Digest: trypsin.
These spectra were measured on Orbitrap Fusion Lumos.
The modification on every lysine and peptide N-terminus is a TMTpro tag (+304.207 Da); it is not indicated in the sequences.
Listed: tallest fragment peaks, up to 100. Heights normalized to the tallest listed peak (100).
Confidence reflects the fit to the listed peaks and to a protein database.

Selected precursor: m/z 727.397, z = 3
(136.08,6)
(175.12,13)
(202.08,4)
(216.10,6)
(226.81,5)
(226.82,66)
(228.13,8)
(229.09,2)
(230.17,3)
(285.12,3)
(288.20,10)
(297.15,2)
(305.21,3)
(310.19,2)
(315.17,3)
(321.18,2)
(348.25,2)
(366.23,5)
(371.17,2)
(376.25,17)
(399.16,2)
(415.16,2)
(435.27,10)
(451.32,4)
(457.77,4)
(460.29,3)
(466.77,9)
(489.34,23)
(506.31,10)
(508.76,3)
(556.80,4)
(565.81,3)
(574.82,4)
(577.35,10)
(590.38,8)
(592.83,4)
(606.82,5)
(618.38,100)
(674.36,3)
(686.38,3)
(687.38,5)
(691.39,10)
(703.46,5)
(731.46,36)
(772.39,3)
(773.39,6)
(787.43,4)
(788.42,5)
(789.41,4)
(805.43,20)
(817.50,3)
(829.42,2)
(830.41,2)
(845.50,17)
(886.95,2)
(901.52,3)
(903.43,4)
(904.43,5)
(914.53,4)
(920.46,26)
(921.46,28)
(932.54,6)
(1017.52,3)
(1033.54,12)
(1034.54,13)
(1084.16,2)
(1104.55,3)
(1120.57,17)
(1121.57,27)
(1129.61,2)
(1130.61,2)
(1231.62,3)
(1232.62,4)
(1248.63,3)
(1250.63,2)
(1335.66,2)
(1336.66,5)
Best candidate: ALEINSQSLDNNAAFIR [0.90]
Intensity explained: 68% | Backbone bonds with an ion: 16 of 16 | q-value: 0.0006 | Order taken from the database: none
Annotated peaks: 175.12 (y1); 202.08 (int(NS)); 216.10 (int(SQ)); 228.13 (int(IN)); 229.09 (int(NN)); 288.20 (y2); 297.15 (int(INS-H2O)); 305.21 (whole tag); 315.17 (int(INS)); 348.25 (a1); 371.17 (int(NNAA)); 376.25 (b1); 415.16 (int(DNNA)); 435.27 (y3); 489.34 (b2); 506.31 (y4); 508.76 (y9-NH3^2); 577.35 (y5); 590.38 (a3); 618.38 (b3); 674.36 (y6-NH3); 691.39 (y6); 703.46 (a4); 731.46 (b4); 805.43 (y7); 817.50 (a5); 845.50 (b5); 903.43 (y8-NH3); 914.53 (b6-H2O); 920.46 (y8); 921.46 (y8 isotope); 932.54 (b6); 1033.54 (y9); 1034.54 (y9 isotope); 1120.57 (y10); 1129.61 (b8-H2O); 1130.61 (b8-NH3); 1231.62 (y11-NH3); 1232.62 (y11-NH3 isotope); 1248.63 (y11); 1335.66 (y12)
Likely co-fragmented peptide: NHDTGVSPVFAGGVEYAITPEIATR (4+), giving 686.38 (y6); 772.39 (b4); 787.43 (y7); 829.42 (b5)